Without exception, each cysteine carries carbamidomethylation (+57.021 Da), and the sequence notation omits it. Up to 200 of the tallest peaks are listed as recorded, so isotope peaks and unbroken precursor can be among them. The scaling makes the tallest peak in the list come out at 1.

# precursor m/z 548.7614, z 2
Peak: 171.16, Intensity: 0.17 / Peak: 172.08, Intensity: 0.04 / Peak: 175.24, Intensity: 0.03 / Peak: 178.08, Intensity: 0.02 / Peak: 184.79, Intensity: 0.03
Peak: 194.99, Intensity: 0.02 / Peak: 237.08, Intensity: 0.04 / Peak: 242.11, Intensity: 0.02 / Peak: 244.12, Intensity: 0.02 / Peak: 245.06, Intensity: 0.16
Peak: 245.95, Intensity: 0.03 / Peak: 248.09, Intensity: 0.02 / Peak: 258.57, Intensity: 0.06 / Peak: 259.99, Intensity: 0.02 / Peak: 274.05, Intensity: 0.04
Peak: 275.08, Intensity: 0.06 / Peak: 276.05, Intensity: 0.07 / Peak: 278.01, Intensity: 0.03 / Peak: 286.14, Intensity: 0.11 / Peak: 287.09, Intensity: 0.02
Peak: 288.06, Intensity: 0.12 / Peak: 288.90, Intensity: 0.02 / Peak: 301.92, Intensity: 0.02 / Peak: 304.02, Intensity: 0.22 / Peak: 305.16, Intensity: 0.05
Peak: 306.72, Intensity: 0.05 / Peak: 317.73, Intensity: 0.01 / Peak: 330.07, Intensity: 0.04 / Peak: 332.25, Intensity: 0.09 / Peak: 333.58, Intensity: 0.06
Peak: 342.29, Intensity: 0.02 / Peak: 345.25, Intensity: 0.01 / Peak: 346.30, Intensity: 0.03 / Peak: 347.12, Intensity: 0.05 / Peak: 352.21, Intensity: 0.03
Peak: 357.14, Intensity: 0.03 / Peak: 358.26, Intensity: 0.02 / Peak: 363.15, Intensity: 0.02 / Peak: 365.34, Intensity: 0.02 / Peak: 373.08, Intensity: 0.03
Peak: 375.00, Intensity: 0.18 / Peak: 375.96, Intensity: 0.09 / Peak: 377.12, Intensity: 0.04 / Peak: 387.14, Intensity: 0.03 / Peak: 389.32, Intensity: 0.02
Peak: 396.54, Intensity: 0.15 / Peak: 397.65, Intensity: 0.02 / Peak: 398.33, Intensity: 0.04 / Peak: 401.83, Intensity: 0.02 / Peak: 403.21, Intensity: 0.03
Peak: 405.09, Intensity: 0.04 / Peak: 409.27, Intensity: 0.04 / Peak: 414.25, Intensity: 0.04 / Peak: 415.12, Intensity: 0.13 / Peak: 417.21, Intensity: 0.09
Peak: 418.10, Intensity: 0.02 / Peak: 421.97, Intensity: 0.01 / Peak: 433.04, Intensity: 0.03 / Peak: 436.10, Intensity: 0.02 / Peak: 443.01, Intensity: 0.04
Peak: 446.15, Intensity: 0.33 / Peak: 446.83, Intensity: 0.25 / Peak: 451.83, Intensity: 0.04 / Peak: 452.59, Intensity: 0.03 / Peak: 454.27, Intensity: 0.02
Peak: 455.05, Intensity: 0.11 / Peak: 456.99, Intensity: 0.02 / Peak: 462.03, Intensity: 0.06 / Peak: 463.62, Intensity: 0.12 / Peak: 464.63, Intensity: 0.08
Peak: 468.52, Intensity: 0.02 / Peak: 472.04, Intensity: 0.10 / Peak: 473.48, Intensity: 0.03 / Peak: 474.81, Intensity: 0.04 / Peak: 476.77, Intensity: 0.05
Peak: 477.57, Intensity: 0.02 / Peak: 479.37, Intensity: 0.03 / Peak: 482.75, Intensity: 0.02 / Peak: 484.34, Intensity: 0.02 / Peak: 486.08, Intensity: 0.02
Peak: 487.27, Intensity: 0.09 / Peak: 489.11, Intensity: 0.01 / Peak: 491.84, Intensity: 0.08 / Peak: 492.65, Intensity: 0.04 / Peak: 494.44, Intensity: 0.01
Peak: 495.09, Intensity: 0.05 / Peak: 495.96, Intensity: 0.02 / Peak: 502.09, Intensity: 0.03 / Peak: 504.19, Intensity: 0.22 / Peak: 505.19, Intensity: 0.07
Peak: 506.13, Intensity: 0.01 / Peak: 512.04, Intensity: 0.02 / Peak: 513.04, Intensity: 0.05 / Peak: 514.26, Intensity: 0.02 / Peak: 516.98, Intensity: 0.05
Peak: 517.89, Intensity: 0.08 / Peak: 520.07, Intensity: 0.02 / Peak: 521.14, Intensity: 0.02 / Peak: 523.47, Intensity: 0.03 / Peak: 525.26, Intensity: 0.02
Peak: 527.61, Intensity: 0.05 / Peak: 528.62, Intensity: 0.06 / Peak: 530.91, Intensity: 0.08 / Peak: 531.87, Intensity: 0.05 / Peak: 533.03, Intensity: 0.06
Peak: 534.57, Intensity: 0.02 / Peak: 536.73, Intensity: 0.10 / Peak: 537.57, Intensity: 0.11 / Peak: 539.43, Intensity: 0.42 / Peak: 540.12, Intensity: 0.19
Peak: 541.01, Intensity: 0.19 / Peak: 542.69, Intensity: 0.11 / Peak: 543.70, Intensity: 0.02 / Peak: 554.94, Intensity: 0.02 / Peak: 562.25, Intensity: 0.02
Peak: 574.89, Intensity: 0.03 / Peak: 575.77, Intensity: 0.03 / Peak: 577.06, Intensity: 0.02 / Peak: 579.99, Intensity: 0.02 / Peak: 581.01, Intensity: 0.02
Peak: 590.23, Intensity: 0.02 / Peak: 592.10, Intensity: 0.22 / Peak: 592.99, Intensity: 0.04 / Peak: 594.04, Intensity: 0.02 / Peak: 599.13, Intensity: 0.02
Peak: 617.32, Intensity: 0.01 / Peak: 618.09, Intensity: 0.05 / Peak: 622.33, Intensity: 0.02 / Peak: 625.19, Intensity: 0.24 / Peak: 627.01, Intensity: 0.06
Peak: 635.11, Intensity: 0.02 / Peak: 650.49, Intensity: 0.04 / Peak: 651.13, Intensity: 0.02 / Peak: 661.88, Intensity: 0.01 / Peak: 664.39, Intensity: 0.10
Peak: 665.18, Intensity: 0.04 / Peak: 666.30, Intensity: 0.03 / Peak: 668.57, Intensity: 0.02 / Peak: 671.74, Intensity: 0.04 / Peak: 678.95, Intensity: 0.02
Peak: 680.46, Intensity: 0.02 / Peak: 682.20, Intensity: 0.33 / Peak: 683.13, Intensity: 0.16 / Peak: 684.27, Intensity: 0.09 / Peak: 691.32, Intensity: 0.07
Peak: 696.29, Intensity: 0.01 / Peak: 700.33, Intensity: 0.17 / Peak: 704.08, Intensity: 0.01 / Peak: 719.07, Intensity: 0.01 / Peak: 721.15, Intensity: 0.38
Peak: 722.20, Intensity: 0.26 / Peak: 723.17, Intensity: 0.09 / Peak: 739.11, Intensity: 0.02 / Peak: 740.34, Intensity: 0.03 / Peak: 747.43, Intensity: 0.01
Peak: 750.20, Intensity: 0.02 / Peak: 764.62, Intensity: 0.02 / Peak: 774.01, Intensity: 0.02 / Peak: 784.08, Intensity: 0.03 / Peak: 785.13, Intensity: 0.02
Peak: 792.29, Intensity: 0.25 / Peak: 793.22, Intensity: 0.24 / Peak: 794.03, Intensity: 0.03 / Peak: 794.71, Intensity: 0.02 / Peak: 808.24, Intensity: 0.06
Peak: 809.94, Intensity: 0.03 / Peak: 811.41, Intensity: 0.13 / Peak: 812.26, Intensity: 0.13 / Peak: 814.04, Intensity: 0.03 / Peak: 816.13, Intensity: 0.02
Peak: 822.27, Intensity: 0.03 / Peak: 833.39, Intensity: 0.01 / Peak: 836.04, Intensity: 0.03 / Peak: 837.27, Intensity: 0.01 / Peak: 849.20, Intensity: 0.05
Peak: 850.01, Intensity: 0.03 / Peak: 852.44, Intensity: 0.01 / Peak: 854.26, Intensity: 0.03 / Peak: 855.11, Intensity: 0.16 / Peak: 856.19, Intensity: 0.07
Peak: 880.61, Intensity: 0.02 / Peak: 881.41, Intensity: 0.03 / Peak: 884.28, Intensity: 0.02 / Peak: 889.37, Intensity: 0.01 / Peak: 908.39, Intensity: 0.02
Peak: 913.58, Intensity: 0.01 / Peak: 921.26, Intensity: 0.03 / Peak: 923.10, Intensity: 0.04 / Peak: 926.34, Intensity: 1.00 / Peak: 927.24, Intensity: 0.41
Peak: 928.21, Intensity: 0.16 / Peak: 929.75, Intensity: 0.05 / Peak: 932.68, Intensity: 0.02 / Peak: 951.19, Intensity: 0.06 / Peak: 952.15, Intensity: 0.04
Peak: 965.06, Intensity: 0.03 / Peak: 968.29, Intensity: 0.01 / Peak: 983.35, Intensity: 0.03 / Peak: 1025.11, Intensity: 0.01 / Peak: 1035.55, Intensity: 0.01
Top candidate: AVDEGYDVTK - 0.99
Modified residues: none
Chemical formula: C47H73N11O19
Theoretical neutral mass: 1095.5084 Da
Intensity explained: 27%
Backbone bonds with an ion: 7 of 9
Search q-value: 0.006
Stretches of unproven order: A1-V2, T9-K10
Annotated peaks: 171.16 is b(2); 248.09 is y(2); 286.14 is b(3); 347.12 is y(3); 387.14 is a(4); 415.12 is b(4); 463.62 is y(8) 2+; 472.04 is b(5); 539.43 is precursor-H2O 2+; 625.19 is y(5); 635.11 is b(6); 682.20 is y(6); 683.13 is y(6) isotope; 750.20 is b(7); 811.41 is y(7); 849.20 is b(8); 926.34 is y(8); 927.24 is y(8) isotope

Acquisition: The enzyme used for digestion was trypsin. How were the ions fragmented? By CID. Fragment tolerance: 0.5 m/z.